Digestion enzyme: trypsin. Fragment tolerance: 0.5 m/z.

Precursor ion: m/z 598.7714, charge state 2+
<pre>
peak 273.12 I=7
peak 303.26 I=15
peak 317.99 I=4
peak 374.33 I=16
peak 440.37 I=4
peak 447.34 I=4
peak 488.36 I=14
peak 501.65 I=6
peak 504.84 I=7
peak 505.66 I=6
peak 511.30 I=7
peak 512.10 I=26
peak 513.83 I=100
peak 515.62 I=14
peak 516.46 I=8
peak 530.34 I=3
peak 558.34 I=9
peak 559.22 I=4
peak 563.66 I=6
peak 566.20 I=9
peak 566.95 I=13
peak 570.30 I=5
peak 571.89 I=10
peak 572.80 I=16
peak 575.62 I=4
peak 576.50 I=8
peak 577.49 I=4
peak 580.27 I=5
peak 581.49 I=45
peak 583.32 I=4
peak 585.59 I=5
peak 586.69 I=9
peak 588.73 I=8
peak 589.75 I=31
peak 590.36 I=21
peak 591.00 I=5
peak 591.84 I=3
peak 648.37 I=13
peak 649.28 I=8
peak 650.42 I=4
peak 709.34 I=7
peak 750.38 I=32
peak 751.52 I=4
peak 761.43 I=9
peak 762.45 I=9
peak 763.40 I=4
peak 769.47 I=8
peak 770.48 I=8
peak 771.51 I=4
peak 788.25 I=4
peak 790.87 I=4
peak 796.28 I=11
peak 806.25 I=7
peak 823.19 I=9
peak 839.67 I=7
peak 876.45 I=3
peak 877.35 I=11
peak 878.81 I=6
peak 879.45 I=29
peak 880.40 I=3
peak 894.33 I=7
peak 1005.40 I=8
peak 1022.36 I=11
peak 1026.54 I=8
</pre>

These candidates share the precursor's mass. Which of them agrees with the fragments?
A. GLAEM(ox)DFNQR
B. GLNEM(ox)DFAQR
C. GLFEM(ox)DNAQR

Chosen: C (GLFEM(ox)DNAQR). The b and y ion matches total 6 for A, 8 for B and 15 for C.

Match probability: 99%
Fragment ions: 303.26 (y2); 374.33 (y3); 488.36 (y4); 750.38 (y6); 879.45 (y7); 440.37 (y7(2+)); 1026.54 (y8); 513.83 (y8(2+)); 570.30 (y9(2+)); 447.34 (b4); 709.34 (b6); 1022.36 (b9); 876.45 (b8-H2O); 877.35 (b8-NH3); 1005.40 (b9-NH3); 589.75 (p-H2O(2+)); 751.52 (y6 13C); 880.40 (y7 13C)